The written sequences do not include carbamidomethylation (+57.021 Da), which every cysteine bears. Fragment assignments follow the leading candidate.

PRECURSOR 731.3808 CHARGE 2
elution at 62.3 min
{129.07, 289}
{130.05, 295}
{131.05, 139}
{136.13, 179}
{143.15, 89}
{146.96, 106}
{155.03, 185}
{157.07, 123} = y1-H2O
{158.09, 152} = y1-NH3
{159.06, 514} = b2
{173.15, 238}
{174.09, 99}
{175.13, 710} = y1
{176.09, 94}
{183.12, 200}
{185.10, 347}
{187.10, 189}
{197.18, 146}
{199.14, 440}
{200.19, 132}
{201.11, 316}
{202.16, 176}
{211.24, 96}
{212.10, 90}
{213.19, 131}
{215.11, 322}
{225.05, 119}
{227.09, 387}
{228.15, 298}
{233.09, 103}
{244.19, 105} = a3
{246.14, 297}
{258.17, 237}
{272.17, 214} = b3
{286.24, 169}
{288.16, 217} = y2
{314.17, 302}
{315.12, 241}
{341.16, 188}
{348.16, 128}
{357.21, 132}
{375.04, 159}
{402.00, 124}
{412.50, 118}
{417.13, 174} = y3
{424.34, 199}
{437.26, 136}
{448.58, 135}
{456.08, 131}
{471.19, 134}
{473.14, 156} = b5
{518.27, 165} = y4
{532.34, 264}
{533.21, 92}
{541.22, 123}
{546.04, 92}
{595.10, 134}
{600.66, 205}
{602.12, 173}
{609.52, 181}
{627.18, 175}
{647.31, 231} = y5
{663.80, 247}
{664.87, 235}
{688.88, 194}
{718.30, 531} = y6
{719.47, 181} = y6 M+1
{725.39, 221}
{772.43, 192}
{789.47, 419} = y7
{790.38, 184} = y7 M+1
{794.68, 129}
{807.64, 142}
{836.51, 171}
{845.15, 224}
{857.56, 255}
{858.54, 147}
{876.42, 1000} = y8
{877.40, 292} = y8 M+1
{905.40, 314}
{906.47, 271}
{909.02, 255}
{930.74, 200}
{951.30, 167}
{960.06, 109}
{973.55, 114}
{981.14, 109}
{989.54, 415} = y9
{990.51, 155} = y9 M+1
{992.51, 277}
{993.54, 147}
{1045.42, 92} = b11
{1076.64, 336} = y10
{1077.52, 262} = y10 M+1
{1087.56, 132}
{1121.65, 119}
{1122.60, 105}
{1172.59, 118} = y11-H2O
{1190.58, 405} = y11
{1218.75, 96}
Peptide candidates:
- SALNSLSAAETELR (prob. 0.99)
PTMs: none
Calculated monoisotopic mass: 1460.7471 Da
Precursor error: -0.0 ppm
Matched intensity: 34%
Bond coverage: 12 of 13
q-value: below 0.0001
Protein match: tRNA adenosine deaminase (MSMEI_6162, I7GFN1)
Position in protein: 33-46
Neutral mass: 1460.747 Da
Residues the ladder does not order: S1-A2

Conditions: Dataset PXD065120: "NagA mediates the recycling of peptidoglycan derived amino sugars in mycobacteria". Sample: Mycolicibacterium smegmatis. Protein cleavage by trypsin. The data come from Orbitrap Fusion. Fragment masses are of low resolution, good to about 0.5 m/z.